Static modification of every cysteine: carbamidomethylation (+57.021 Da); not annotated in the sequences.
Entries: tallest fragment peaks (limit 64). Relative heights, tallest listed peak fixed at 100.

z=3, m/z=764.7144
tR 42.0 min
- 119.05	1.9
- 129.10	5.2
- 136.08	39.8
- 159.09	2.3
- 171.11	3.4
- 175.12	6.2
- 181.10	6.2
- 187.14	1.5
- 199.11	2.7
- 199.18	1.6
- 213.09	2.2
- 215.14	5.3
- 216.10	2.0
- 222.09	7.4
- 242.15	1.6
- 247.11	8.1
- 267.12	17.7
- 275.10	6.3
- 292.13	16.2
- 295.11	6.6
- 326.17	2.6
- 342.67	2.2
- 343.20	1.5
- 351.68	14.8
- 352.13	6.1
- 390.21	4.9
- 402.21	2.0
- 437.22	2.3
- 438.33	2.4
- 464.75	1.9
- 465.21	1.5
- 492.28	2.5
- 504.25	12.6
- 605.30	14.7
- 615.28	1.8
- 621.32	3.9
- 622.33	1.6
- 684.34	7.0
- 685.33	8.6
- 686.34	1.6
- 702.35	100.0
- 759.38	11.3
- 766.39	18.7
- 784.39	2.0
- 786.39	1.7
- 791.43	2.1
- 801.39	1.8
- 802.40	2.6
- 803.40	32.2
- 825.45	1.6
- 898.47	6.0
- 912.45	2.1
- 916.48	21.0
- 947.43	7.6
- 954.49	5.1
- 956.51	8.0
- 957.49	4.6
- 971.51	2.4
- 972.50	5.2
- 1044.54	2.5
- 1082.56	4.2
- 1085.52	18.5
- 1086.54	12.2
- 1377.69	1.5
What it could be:
  MYGLKSYIEYQLTPTNTNR: 0.99
Modifications: none
Molecular formula: C102H158N26O32S
Theoretical neutral mass: 2291.1256 Da
Precursor error: -1.9 ppm
Protein: Sorting nexin-9 (SNX9, Q9Y5X1)
Protein positions: 263-281
Protein's organism: Homo sapiens
Marked peaks:
- 119.05	1.9 "?"
- 129.10	5.2 "?"
- 136.08	39.8 "Imm-Y"
- 159.09	2.3 "?"
- 171.11	3.4 "int GL"
- 175.12	6.2 "y1"
- 181.10	6.2 "int TP-H2O"
- 187.14	1.5 "int LT-CO"
- 199.11	2.7 "int TP"
- 199.18	1.6 "?"
- 213.09	2.2 "?"
- 215.14	5.3 "int LT"
- 216.10	2.0 "int TN"
- 222.09	7.4 "?"
- 242.15	1.6 "int QL"
- 247.11	8.1 "?"
- 267.12	17.7 "a2"
- 275.10	6.3 "?"
- 292.13	16.2 "int YQ"
- 295.11	6.6 "b2"
- 326.17	2.6 "?"
- 342.67	2.2 "y6-H2O^2+"
- 343.20	1.5 "?"
- 351.68	14.8 "y6^2+"
- 352.13	6.1 "b3"
- 390.21	4.9 "y3"
- 402.21	2.0 "y7^2+"
- 437.22	2.3 "a4"
- 438.33	2.4 "?"
- 464.75	1.9 "?"
- 465.21	1.5 "b4"
- 492.28	2.5 "int LKSY"
- 504.25	12.6 "y4"
- 605.30	14.7 "y5"
- 615.28	1.8 "?"
- 621.32	3.9 "?"
- 622.33	1.6 "?"
- 684.34	7.0 "y6-H2O"
- 685.33	8.6 "y6-NH3"
- 686.34	1.6 "?"
- 702.35	100.0 "y6"
- 759.38	11.3 "?"
- 766.39	18.7 "?"
- 784.39	2.0 "?"
- 786.39	1.7 "?"
- 791.43	2.1 "?"
- 801.39	1.8 "?"
- 802.40	2.6 "?"
- 803.40	32.2 "y7"
- 825.45	1.6 "?"
- 898.47	6.0 "y8-H2O"
- 912.45	2.1 "?"
- 916.48	21.0 "y8"
- 947.43	7.6 "?"
- 954.49	5.1 "?"
- 956.51	8.0 "?"
- 957.49	4.6 "?"
- 971.51	2.4 "?"
- 972.50	5.2 "?"
- 1044.54	2.5 "y9"
- 1082.56	4.2 "?"
- 1085.52	18.5 "b9"
- 1086.54	12.2 "?"
- 1377.69	1.5 "?"

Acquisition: The sample was prepared from Homo sapiens. The digest was prepared with trypsin. Fragmentation mode: HCD.